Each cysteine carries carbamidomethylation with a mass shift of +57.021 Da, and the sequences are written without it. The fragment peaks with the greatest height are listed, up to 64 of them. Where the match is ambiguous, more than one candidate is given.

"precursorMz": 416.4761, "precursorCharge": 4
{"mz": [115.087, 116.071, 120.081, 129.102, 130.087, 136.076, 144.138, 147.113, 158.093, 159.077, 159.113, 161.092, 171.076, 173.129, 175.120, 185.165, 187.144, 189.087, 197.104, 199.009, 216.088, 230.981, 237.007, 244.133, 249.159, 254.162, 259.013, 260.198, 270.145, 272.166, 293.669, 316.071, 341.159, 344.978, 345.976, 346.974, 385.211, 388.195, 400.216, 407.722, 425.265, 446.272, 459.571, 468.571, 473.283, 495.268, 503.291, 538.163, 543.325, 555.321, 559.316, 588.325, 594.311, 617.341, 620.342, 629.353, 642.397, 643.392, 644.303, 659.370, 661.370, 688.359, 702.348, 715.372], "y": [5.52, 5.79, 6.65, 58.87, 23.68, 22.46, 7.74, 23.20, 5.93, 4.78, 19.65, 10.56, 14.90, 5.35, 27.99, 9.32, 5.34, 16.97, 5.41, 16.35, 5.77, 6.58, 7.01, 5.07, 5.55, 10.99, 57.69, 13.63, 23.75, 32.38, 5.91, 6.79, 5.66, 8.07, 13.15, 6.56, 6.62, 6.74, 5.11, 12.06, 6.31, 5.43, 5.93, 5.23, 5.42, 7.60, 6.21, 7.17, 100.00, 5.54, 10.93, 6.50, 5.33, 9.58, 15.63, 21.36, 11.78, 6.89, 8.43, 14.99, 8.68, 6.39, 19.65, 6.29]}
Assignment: RPYEKERLDSELK
P(correct): 0.99
Modifications: none; Error: +1.0 ppm; Backbone bonds with an ion: 6 of 12; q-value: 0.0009; Protein match: Uncharacterized protein (Esi_0000_0368, D8LBC1); Position in protein: 19-31; Organism: Ectocarpus siliculosus; Measured neutral mass: 1661.875 Da; Residues whose order the peaks leave open: R1-P2, Y3-E4, E6-D9, S10-E11
Identified fragments: 129.102 = y1-H2O, 130.087 = y1-NH3, 136.076 = immonium Y, 147.113 = y1, 254.162 = b2, 260.198 = y2, 468.571 = b11^3+, 495.268 = y8^2+, 559.316 = y9^2+, 594.311 = b9^2+, 702.348 = b11^2+

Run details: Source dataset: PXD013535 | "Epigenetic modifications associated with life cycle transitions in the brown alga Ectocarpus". The sample comes from Ectocarpus siliculosus. Conditions of this sample: strain: Ec32; material: histones from isolated nuclei; extract: acid-extracted histones, SDS-PAGE gel band, protease digest. Enzyme used for proteolysis: trypsin. Spectra were recorded on Q Exactive HF-X using HCD fragmentation.